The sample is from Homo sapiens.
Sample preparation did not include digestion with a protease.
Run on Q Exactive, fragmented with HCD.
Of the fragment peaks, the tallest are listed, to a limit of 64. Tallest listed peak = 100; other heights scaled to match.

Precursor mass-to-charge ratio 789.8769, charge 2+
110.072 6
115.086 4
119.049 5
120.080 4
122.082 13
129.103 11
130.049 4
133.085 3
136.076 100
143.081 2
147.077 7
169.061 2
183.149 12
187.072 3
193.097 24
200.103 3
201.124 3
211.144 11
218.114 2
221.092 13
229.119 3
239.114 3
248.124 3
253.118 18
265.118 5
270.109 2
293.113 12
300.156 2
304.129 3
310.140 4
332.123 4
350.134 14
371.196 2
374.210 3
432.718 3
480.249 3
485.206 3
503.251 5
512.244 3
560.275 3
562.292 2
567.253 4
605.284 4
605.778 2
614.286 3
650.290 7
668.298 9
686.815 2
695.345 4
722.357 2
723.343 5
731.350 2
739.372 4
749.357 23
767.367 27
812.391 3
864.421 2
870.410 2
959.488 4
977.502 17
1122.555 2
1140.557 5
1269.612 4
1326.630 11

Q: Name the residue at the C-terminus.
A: Alanine, written A.

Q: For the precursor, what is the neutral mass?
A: Computed: 1577.739 Da. Method: (m/z − 1.00728) × 2.

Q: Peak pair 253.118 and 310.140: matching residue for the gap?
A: The residue mass of glycine (G) is 57.021, which matches the gap of 57.022.

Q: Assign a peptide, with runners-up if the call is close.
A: GDGVTHTVPIYEGYA
Assignment confidence: 99%
Close rivals: none close

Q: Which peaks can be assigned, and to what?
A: Imm-H (110.07); Imm-Y (136.08); int EG-H2O (169.06); int PI-CO (183.15); int EG (187.07); int GY-CO (193.10); int VT (201.12); int PI (211.14); int GY (221.09); int TH (239.11); y2 (253.12); int YE-CO (265.12); int YE (293.11); y3 (310.14); int YEG-H2O (332.12); int YEG (350.13); int PIY (374.21); b9 2+ (432.72); b10-H2O 2+ (480.25); int PIYE (503.25); int PIYEG (560.28); b6 (567.25); b7-H2O (650.29); b7 (668.30); a8 (739.37); b8-H2O (749.36); b8 (767.37); y7 (812.39); b9 (864.42); b10-H2O (959.49); b10 (977.50); b11-H2O (1122.56); b11 (1140.56); b12 (1269.61); b13 (1326.63)

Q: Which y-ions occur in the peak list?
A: y2, y3 and y7.

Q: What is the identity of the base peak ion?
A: The annotation at m/z 136.076 is Imm-Y, which stands for the immonium ion of tyrosine.